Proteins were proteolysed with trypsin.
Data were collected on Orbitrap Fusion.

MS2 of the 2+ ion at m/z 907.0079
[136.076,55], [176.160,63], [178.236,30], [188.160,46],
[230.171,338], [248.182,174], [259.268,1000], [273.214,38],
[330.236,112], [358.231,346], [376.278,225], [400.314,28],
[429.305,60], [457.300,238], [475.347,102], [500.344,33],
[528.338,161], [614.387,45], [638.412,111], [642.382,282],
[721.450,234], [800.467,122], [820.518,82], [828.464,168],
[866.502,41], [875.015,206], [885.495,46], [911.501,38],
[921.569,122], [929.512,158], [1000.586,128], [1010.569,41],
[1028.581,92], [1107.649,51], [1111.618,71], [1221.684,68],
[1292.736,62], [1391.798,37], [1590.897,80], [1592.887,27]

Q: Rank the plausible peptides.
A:
* (tmt)-QVANWTVM(ox)YVK(tmt) 99%

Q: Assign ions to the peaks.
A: 136.076 [Y immonium], 230.171 [cleaved tag], 330.236 [a1], 358.231 [b1], 376.278 [y1], 429.305 [a2], 457.300 [b2], 475.347 [y2], 500.344 [a3], 528.338 [b3], 614.387 [a4], 638.412 [y3], 642.382 [b4], 721.450 [y4-CH4SO], 800.467 [a5], 820.518 [y5-CH4SO], 828.464 [b5], 875.015 [p-CH4SO^2+], 911.501 [b6-H2O], 921.569 [y6-CH4SO], 929.512 [b6], 1000.586 [a7], 1010.569 [b7-H2O], 1028.581 [b7], 1107.649 [y7-CH4SO], 1111.618 [b8-CH4SO], 1221.684 [y8-CH4SO], 1292.736 [y9-CH4SO], 1391.798 [y10-CH4SO]

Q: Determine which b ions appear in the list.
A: b1, b2, b3, b4, b5, b6 and b7.